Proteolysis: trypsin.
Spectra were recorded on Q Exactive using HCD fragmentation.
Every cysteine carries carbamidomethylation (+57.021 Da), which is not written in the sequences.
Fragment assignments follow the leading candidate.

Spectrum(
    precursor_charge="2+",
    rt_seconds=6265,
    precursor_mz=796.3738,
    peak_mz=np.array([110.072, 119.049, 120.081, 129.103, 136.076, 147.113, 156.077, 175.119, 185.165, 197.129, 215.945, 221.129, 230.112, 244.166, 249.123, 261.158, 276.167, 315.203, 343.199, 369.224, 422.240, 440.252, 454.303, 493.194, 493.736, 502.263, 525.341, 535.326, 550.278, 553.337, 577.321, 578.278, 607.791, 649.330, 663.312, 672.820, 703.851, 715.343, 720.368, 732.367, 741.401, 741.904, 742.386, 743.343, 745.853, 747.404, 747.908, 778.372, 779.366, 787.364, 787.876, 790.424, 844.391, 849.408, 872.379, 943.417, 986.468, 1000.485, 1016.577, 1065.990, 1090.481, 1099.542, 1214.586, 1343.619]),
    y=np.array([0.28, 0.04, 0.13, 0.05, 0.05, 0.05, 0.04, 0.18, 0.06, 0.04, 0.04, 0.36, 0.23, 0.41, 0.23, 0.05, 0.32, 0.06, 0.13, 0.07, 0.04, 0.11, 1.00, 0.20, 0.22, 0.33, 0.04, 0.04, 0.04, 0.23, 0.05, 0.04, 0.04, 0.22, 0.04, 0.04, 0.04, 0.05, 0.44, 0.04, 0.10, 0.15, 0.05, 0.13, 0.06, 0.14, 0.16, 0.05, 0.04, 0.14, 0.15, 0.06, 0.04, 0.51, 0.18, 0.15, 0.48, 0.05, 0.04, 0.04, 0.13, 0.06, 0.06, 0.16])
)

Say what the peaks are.
110.072 -> imm(H), 120.081 -> imm(F), 175.119 -> y(1), 221.129 -> a(2), 249.123 -> b(2), 276.167 -> y(2), 493.194 -> b(4), 493.736 -> y(8)++, 502.263 -> y(4), 550.278 -> y(9)++, 607.791 -> y(10)++, 649.330 -> y(5), 663.312 -> y(11)-H2O++, 715.343 -> a(6), 720.368 -> y(6), 743.343 -> b(6), 745.853 -> y(12)++, 787.364 -> precursor-H2O++, 849.408 -> y(7), 872.379 -> b(7), 943.417 -> b(8), 986.468 -> y(8), 1090.481 -> b(9), 1099.542 -> y(9), 1214.586 -> y(10), 1343.619 -> y(11)

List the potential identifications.
TFEDLHEAFPETR (confident, 99%)

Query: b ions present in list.
b2, b4, b6, b7, b8 and b9.

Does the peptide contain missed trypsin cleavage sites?
There are none.

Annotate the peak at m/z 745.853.
The ion at m/z 745.853 is y(12)++, corresponding to the last 12 residues (FEDLHEAFPETR), charge 2+.